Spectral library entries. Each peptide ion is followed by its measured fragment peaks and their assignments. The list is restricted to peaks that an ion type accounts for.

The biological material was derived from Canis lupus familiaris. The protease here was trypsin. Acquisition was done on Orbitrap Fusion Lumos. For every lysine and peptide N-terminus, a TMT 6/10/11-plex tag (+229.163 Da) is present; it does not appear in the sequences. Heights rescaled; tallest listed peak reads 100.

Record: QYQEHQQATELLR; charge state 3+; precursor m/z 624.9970
mz 101.071 intens 7 [imm Q], mz 110.071 intens 44 [imm H], mz 158.092 intens 9 [y_1-NH3], mz 175.118 intens 31 [y_1], mz 230.170 intens 24 [cleaved tag], mz 231.097 intens 4 [int TE],
mz 266.124 intens 8 [int HQ], mz 271.176 intens 10 [y_2-NH3], mz 288.203 intens 8 [y_2], mz 330.234 intens 6 [a_1], mz 358.229 intens 31 [b_1], mz 384.260 intens 5 [y_3-NH3],
mz 401.287 intens 16 [y_3], mz 470.765 intens 9 [y_8-H2O++], mz 493.297 intens 6 [a_2], mz 513.747 intens 6 [b_6-NH3++], mz 521.292 intens 31 [b_2], mz 530.330 intens 5 [y_4],
mz 548.299 intens 6 [y_9++], mz 577.771 intens 5 [b_7-NH3++], mz 621.357 intens 8 [a_3], mz 621.808 intens 10 [b_8++], mz 631.379 intens 24 [y_5], mz 649.351 intens 53 [b_3],
mz 672.334 intens 6 [b_9++], mz 702.416 intens 48 [y_6], mz 749.872 intens 4 [y_12-NH3++], mz 750.399 intens 26 [a_4], mz 758.387 intens 5 [y_12++], mz 761.371 intens 4 [b_4-NH3],
mz 778.395 intens 100 [b_4], mz 812.465 intens 7 [y_7-H2O], mz 813.449 intens 21 [y_7-NH3], mz 830.475 intens 56 [y_7], mz 887.458 intens 36 [a_5], mz 915.454 intens 51 [b_5],
mz 940.524 intens 6 [y_8-H2O], mz 941.509 intens 23 [y_8-NH3], mz 958.533 intens 46 [y_8], mz 1015.518 intens 10 [a_6], mz 1043.511 intens 27 [b_6], mz 1095.591 intens 11 [y_9],
mz 1171.571 intens 19 [b_7], mz 1325.647 intens 12 [b_9-H2O], mz 1454.700 intens 5 [b_10-H2O], mz 1472.699 intens 5 [b_10]
Probability correct: 99%

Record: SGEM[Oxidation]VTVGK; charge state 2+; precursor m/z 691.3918
mz 230.170 intens 13 [cleaved tag], mz 289.207 intens 2 [a_1], mz 317.201 intens 2 [b_1], mz 374.223 intens 1 [b_2], mz 376.276 intens 3 [y_1], mz 433.298 intens 7 [y_2],
mz 475.273 intens 5 [a_3], mz 503.267 intens 5 [b_3], mz 532.366 intens 6 [y_3], mz 586.305 intens 2 [b_4-CH4SO], mz 633.414 intens 6 [y_4], mz 659.394 intens 100 [parent-CH4SO++],
mz 682.387 intens 3 [parent-H2O++], mz 685.374 intens 2 [b_5-CH4SO], mz 715.453 intens 1 [y_5-NH3], mz 732.483 intens 4 [y_5], mz 749.368 intens 1 [b_5], mz 786.422 intens 4 [b_6-CH4SO],
mz 815.523 intens 2 [y_6-CH4SO], mz 885.491 intens 2 [b_7-CH4SO], mz 1001.582 intens 2 [y_8-CH4SO]
Probability correct: 99%

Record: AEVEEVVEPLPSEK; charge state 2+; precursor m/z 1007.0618
mz 211.143 intens 5 [int PL], mz 230.170 intens 68 [cleaved tag], mz 273.212 intens 10 [a_1], mz 301.208 intens 17 [b_1], mz 358.160 intens 7 [int EVE], mz 376.276 intens 40 [y_1],
mz 402.254 intens 12 [a_2], mz 430.249 intens 56 [b_2], mz 501.323 intens 14 [a_3], mz 505.319 intens 11 [y_2], mz 529.319 intens 27 [b_3], mz 630.369 intens 8 [a_4],
mz 658.362 intens 31 [b_4], mz 689.403 intens 100 [y_4], mz 759.408 intens 12 [a_5], mz 787.404 intens 98 [b_5], mz 802.491 intens 6 [y_5], mz 858.480 intens 9 [a_6],
mz 886.472 intens 57 [b_6], mz 899.542 intens 55 [y_6], mz 985.546 intens 28 [b_7], mz 1010.570 intens 12 [y_7-H2O], mz 1114.584 intens 27 [b_8], mz 1211.636 intens 9 [b_9]
Probability correct: 99%

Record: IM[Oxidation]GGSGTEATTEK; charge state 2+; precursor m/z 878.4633
mz 230.170 intens 34 [cleaved tag], mz 315.259 intens 34 [a_1], mz 343.254 intens 12 [b_1], mz 376.275 intens 12 [y_1], mz 505.321 intens 7 [y_2], mz 540.334 intens 4 [b_4-CH4SO],
mz 606.370 intens 4 [y_3], mz 707.412 intens 5 [y_4], mz 778.450 intens 10 [y_5], mz 846.465 intens 100 [parent-CH4SO++], mz 907.493 intens 7 [y_6], mz 914.482 intens 7 [b_8-CH4SO],
mz 985.516 intens 4 [b_9-CH4SO], mz 1266.641 intens 9 [y_11], mz 1349.678 intens 17 [y_12-CH4SO]
Probability correct: 99%

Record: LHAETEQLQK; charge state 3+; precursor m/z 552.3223
mz 101.071 intens 9 [imm Q], mz 102.055 intens 5 [imm E], mz 110.072 intens 8 [imm H], mz 203.103 intens 4 [int ET-CO], mz 213.087 intens 4 [int ET-H2O], mz 230.170 intens 41 [cleaved tag],
mz 231.098 intens 8 [int ET], mz 240.098 intens 5 [int EQ-H2O], mz 252.670 intens 3 [y_2++], mz 258.109 intens 4 [int EQ], mz 315.260 intens 8 [a_1], mz 343.255 intens 28 [b_1],
mz 359.157 intens 4 [int TEQ], mz 376.276 intens 78 [y_1], mz 446.741 intens 18 [b_6-H2O++], mz 452.318 intens 10 [a_2], mz 480.313 intens 100 [b_2], mz 486.324 intens 14 [y_2-H2O],
mz 487.308 intens 38 [y_2-NH3], mz 504.335 intens 87 [y_2], mz 523.355 intens 3 [a_3], mz 576.317 intens 4 [b_8++], mz 617.419 intens 49 [y_3], mz 652.399 intens 21 [a_4],
mz 680.394 intens 75 [b_4], mz 727.468 intens 5 [y_4-H2O], mz 728.452 intens 18 [y_4-NH3], mz 745.476 intens 16 [y_4], mz 753.447 intens 5 [a_5], mz 763.430 intens 57 [b_5-H2O],
mz 781.441 intens 31 [b_5], mz 874.520 intens 5 [y_5], mz 882.488 intens 6 [a_6], mz 892.476 intens 6 [b_6-H2O], mz 910.483 intens 50 [b_6], mz 1020.533 intens 6 [b_7-H2O],
mz 1038.542 intens 32 [b_7]
Probability correct: 99%

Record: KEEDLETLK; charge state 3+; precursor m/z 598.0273
mz 230.169 intens 39 [cleaved tag], mz 358.739 intens 9 [b_2++], mz 376.276 intens 36 [y_1], mz 423.261 intens 7 [b_3++], mz 489.360 intens 12 [y_2], mz 537.317 intens 12 [b_5++],
mz 590.406 intens 13 [y_3], mz 643.358 intens 10 [b_7-H2O++], mz 708.902 intens 5 [b_8++], mz 719.451 intens 10 [y_4], mz 832.534 intens 23 [y_5], mz 947.561 intens 5 [y_6],
mz 960.541 intens 100 [b_4], mz 1202.667 intens 30 [b_6], mz 1205.646 intens 5 [y_8], mz 1303.715 intens 14 [b_7]
Probability correct: 99%